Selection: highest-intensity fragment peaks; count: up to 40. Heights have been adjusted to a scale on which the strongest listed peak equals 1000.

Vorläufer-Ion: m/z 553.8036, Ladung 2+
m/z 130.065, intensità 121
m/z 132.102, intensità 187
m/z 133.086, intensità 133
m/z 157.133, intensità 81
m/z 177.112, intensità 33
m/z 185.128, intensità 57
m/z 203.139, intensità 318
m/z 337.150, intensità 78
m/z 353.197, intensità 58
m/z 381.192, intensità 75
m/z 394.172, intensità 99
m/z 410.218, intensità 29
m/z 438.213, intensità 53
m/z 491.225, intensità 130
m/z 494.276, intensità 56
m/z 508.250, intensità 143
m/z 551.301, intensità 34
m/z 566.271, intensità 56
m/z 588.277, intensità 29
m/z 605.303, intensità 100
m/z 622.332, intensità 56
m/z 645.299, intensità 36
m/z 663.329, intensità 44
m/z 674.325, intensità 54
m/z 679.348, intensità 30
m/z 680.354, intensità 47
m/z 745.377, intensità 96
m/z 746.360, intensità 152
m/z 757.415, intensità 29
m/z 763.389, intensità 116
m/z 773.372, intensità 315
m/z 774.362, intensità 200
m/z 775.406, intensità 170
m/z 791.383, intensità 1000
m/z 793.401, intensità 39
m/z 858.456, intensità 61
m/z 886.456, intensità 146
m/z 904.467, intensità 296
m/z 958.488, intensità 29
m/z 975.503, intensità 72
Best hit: QPQGPPWLAL [99%]
PTMs: none
Mass error: +0.6 ppm
Protein: Tubulin epsilon and delta complex protein 2 (TEDC2, Q7L2K0)
Position in protein: 399-408
Measured neutral mass: 1105.593 Da
Order taken from the database: Q1-P5
Fragment annotation: 132.102 = y1, 203.139 = y2, 508.250 = b5, 605.303 = b6, 791.383 = b7, 904.467 = b8, 975.503 = b9, 185.128 = y2-H2O, 337.150 = b3-NH3, 394.172 = b4-NH3, 491.225 = b5-NH3, 588.277 = b6-NH3, 773.372 = b7-H2O, 774.362 = b7-NH3, 886.456 = b8-H2O, 763.389 = a7, 381.192 = int. PPW, 438.213 = int. GPPW, 494.276 = int. PPWL, 663.329 = int. PQGPPW

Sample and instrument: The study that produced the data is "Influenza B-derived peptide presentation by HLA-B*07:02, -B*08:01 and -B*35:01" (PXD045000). Origin (species): Homo sapiens. Sample details: strain: C1R.B*07:02; material: B-lymphoblastoid cells; genotype: transfected with HLA-B*07:02; treatment: uninfected; extract: HLA class I peptides immunopurified with W6/32 antibody; fraction: pool 5. Protease: none. Acquisition instrument: Q Exactive.